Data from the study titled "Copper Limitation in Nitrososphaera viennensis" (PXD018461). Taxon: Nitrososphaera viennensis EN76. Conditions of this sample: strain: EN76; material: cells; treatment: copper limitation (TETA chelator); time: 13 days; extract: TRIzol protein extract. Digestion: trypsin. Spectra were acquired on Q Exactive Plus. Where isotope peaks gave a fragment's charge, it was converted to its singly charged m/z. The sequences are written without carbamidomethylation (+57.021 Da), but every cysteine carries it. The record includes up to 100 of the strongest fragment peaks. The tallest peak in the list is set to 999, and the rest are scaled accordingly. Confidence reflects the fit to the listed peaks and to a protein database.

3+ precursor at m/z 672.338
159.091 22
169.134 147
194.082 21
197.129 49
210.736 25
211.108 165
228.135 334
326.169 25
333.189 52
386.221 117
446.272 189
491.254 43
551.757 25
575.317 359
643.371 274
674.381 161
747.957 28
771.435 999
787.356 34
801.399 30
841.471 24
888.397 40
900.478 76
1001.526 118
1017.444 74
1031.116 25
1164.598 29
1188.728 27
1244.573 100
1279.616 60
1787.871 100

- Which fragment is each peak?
  333.189 (y3 +SAR); 446.272 (y4 +I); 575.317 (y5 +E); 674.381 (y6 +V); 771.435 (y7 +P); 386.221 (y7++); 900.478 (y8 +E); 1001.526 (y9 +T); 1164.598 (y10 +Y); 1279.616 (y11 +D); 801.399 (y14++ +GKH); 1787.871 (y15 +W); 228.135 (b2 +VQ); 1244.573 (b10); 211.108 (b2-NH3); 169.134 (internal-PV-CO); 197.129 (internal-PV); 326.169 (internal-EPV); 159.091 (imm(W))

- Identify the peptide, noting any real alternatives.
  VQWGKHDYTEPVEISAR [0.99]